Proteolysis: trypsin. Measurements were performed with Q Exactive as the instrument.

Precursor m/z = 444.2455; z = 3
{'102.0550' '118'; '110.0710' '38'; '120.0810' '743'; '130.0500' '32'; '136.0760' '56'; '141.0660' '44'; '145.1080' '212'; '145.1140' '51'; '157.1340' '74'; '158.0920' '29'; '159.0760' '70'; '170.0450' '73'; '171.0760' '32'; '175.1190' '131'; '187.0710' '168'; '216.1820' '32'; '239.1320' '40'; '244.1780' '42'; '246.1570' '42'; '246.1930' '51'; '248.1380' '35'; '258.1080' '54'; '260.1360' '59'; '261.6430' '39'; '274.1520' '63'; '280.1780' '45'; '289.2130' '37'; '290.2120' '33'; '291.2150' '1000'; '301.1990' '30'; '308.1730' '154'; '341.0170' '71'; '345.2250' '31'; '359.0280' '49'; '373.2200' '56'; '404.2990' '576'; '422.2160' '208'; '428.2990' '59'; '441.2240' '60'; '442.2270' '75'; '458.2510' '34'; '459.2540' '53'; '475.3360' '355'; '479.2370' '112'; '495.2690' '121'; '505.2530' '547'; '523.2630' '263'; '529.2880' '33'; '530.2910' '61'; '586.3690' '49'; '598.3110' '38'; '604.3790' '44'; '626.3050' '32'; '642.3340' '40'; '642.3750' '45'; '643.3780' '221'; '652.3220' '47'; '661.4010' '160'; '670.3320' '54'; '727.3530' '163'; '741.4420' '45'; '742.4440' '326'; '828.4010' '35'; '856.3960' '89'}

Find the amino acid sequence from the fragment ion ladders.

The uncharged mass of the precursor at m/z 444.2455 (3+) is 1329.715 Da.

y ladder from the C-terminus, baseline water + proton = 19.018:
y1 291.2150: +272.1972 = K(+144.10)
y2 404.2990: +113.0840 = L/I
y3 475.3360: +71.0370 = A
y4 604.3790: +129.0430 = E
y5 661.4010: +57.0220 = G
Delta mass, final y ion to intact peptide (MH+): 669.32 = a stretch of undetermined residues

The b ions, taken from the N-terminus, build up from a proton (1.007):
b1 308.1730: +307.1657 = Y with the terminal +144.10
b2 422.2160: +114.0430 = N
b3 523.2630: +101.0470 = T
b4 670.3320: +147.0690 = F
b5 727.3530: +57.0210 = G
b6 856.3960: +129.0430 = E
How far from the last b ion to MH+ minus water? 456.32 = a stretch of undetermined residues

The matched sequence, [+144.1021]-YNTFGEALK[+144.1021], has a theoretical mass of 1329.717 Da. Note that the steps do not separate L from I.

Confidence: almost certain
Peak assignments:
102.0550	imm(E)
120.0810	imm(F)
136.0760	imm(Y)
145.1080	cleaved tag
159.0760	int. GE-CO
187.0710	int. GE
258.1080	int. GEA
280.1780	a(1)
291.2150	y(1)
308.1730	b(1)
404.2990	y(2)
422.2160	b(2)
475.3360	y(3)
495.2690	a(3)
505.2530	b(3)-H2O
523.2630	b(3)
586.3690	y(4)-H2O
604.3790	y(4)
642.3340	a(4)
652.3220	b(4)-H2O
661.4010	y(5)
670.3320	b(4)
727.3530	b(5)
828.4010	a(6)
856.3960	b(6)